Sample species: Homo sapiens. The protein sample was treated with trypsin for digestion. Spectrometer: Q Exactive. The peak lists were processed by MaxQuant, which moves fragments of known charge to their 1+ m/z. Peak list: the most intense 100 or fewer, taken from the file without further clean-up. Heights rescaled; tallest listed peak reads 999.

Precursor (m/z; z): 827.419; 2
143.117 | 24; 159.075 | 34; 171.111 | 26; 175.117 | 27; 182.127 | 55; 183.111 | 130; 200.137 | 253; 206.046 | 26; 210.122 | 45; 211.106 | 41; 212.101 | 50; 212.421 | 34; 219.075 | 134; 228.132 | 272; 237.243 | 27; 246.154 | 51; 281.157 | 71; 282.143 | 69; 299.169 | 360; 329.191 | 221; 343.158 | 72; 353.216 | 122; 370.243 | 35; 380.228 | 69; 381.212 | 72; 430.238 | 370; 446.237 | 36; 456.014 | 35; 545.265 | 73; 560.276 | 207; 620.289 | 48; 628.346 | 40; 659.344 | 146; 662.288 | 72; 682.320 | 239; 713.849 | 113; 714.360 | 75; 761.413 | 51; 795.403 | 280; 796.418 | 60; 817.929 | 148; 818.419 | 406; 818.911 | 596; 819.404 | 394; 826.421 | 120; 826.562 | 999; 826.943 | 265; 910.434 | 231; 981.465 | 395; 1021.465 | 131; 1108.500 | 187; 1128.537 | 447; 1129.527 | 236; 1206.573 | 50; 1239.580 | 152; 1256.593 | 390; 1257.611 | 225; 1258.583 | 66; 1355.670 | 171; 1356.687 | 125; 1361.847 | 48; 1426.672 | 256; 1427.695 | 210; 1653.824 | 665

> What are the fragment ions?
ion	m/z
y1 +R	175.12
y3 +PG	329.19
y4 +T	430.24
y5 +D	545.27
y6 +H	682.32
y7 +L	795.40
y8 +D	910.43
y9 +A	981.47
y10 +F	1128.54
y11 +Q	1256.59
y12 +V	1355.67
y13^2 +A	713.85
b2 +QV	228.13
b3 +A	299.17
y11-NH3	1239.58
y11-NH3^2	620.29
b2-H2O	210.12
b2-NH3	211.11
b3-H2O	281.16
b3-NH3	282.14
b4-H2O	380.23
b4-NH3	381.21
b11-H2O	1206.57
a2	200.14
p-H2O^2	818.42
p-NH3^2	818.91
p	1653.82
int(VA-CO)	143.12
int(VA)	171.11
int(AVQF)	446.24

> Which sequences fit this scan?
  QVAVQFADLHDTPGR	high, 99%

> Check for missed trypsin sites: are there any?
The peptide contains none.

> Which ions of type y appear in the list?
y1, y3, y4, y5, y6, y7, y8, y9, y10, y11, y12 and y13.